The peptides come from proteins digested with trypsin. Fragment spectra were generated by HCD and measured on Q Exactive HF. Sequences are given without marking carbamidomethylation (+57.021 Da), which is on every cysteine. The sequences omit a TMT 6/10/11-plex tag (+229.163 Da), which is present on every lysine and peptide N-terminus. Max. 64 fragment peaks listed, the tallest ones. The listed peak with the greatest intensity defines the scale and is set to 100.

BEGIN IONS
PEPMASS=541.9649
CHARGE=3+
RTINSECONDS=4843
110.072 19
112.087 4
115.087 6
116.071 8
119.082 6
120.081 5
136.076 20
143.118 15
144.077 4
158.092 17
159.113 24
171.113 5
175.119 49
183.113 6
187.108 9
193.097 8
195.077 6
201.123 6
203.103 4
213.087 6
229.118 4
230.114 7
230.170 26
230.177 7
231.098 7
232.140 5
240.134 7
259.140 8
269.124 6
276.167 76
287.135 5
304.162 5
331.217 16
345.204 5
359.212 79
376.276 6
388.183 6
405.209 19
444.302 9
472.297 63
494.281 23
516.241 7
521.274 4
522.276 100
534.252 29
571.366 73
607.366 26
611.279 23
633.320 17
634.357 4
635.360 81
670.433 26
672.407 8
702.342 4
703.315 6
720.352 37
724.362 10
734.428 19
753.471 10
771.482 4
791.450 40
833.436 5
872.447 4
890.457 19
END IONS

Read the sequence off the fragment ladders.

For precursor m/z 541.9649 and charge 3+: neutral mass 1622.873 Da.

Series: y; read from: C-terminus; start: water plus a proton (19.018):
y1 175.119: +156.101 = R
y2 304.162: +129.043 = E
y3 405.209: +101.047 = T
y4 534.252: +129.043 = E
y5 633.320: +99.068 = V
y6 720.352: +87.032 = S
y7 833.436: +113.084 = L/I
y8 890.457: +57.021 = G
How far from the last y ion to MH+? 733.42 = residues left unassigned

Here is the b series, read from the N-terminus and starting from a proton (1.007):
b1 359.212: +358.205 = E with the terminal +229.16
b2 522.276: +163.064 = Y
b3 635.360: +113.084 = L/I
b4 734.428: +99.068 = V
b5 791.450: +57.022 = G

EYIVGLSVETER, calculated mass 1622.872 Da, is the peptide that was matched. Note that the steps do not separate L from I.

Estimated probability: 99%
Assignments: 175.119 -> y_1 | 304.162 -> y_2 | 405.209 -> y_3 | 534.252 -> y_4 | 633.320 -> y_5 | 720.352 -> y_6 | 833.436 -> y_7 | 890.457 -> y_8 | 359.212 -> b_1 | 522.276 -> b_2 | 635.360 -> b_3 | 734.428 -> b_4 | 791.450 -> b_5 | 158.092 -> y_1-NH3 | 287.135 -> y_2-NH3 | 388.183 -> y_3-NH3 | 516.241 -> y_4-H2O | 702.342 -> y_6-H2O | 872.447 -> y_8-H2O | 331.217 -> a_1 | 494.281 -> a_2 | 607.366 -> a_3 | 143.118 -> internal GL-CO | 159.113 -> internal SV-CO | 171.113 -> internal GL | 183.113 -> internal LS-H2O | 187.108 -> internal SV | 201.123 -> internal LS | 203.103 -> internal ET-CO | 213.087 -> internal ET-H2O | 229.118 -> internal VE | 231.098 -> internal ET | 112.087 -> Imm-R-NH3 | 136.076 -> Imm-Y | 230.170 -> cleaved tag
Probably mixed in: ELVVTQLGYDTR, 3+, precursor 541.64. Ions: 276.167 -> y_2 | 472.297 -> b_2 | 571.366 -> b_3 | 611.279 -> y_5 | 670.433 -> b_4 | 724.362 -> y_6 | 771.482 -> b_5